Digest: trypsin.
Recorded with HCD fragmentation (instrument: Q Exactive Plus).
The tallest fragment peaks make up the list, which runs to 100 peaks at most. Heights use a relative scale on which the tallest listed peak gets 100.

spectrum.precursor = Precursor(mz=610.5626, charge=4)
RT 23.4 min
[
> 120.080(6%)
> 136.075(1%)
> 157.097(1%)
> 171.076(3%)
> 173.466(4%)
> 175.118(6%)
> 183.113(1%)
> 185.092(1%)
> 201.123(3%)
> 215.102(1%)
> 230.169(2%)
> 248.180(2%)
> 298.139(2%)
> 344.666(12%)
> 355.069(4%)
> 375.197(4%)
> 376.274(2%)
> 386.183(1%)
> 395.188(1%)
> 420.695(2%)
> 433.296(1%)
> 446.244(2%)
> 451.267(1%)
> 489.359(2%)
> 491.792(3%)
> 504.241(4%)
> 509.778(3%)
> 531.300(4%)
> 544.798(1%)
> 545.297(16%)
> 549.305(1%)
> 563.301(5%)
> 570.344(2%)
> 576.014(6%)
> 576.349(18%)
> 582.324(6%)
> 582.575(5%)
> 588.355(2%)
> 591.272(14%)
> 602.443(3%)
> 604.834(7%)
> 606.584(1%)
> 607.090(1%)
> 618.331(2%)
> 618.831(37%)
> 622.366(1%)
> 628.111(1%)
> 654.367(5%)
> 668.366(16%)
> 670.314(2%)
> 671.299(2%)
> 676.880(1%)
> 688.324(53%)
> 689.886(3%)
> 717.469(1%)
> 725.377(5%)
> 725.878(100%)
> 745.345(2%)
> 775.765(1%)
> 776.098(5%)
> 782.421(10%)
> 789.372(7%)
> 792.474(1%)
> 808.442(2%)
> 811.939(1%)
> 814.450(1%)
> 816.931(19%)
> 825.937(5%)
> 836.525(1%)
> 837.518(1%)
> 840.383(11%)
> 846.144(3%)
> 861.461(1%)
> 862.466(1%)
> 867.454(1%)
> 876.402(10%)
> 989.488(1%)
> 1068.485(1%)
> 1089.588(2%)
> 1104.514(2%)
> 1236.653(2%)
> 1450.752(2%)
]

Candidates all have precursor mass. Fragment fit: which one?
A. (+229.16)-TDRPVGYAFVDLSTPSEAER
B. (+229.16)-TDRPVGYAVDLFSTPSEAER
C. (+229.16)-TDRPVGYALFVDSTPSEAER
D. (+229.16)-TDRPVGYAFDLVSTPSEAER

Option A: (+229.16)-TDRPVGYAFVDLSTPSEAER. For the b and y ions, the match counts are 22 for A, 15 for B, 15 for C and 17 for D.

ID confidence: 99%
Identified fragments: 120.080 F immonium | 136.075 Y immonium | 157.097 internal VG | 175.118 y1 | 183.113 internal LS-H2O | 185.092 internal PS | 201.123 internal LS | 215.102 internal VD | 230.169 cleaved tag | 344.666 y6++ | 375.197 y3 | 386.183 y7-H2O++ | 395.188 y7++ | 446.244 b2 | 504.241 y4 | 509.778 b7++ | 545.297 b8++ | 591.272 y5 | 618.831 b9++ | 668.366 b10++ | 670.314 y6-H2O | 671.299 y6-NH3 | 688.324 y6 | 725.878 b11++ | 782.421 b12++ | 789.372 y7 | 816.931 b13-H2O++ | 825.937 b13++ | 867.454 b14-H2O++ | 876.402 y8 | 989.488 y9 | 1089.588 b8 | 1104.514 y10 | 1236.653 b9 | 1450.752 b11